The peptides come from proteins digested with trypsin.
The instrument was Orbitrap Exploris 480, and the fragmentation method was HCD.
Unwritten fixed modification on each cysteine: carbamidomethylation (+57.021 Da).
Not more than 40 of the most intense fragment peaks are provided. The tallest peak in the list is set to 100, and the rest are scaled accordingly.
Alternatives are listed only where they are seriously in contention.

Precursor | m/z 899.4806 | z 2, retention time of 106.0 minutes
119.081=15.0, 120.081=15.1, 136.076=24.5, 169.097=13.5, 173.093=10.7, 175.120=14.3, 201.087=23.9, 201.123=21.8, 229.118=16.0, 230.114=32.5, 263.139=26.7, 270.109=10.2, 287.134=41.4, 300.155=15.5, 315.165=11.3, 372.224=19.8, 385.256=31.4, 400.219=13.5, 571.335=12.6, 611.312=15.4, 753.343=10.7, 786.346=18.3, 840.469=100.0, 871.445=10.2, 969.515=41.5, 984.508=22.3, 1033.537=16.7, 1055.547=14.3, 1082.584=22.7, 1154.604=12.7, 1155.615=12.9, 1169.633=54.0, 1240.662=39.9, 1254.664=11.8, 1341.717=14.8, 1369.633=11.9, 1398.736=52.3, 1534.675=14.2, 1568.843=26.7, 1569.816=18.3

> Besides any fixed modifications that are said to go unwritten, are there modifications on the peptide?
Negative.

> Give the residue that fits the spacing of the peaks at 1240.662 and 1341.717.
The spacing comes out at 101.055. That corresponds to threonine (T), residue mass 101.048.

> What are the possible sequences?
TQGLGTASLEPATWPIR
Match probability: 99%

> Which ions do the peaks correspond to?
175.12 y1, 385.26 y3, 571.34 y4, 840.47 y7, 969.52 y8, 1169.63 y10, 1240.66 y11, 1341.72 y12, 1398.74 y13, 1568.84 y15, 230.11 b2, 287.13 b3, 400.22 b4, 270.11 b3-NH3, 611.31 b7-H2O, 372.22 a4, 169.10 int PA, 173.09 int TA, 201.12 int SL

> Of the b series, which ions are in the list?
b2, b3 and b4.

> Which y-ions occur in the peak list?
y1, y3, y4, y7, y8, y10, y11, y12, y13 and y15.

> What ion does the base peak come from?
The ion y7 accounts for m/z 840.469: the last 7 residues (PATWPIR), charge 1+.

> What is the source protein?
Transmembrane exo/endo phosphatase family protein (RL3487, Q1MDK2, Rhizobium johnstonii), residues 250 to 266 (not unique: other genes encoding it, 6).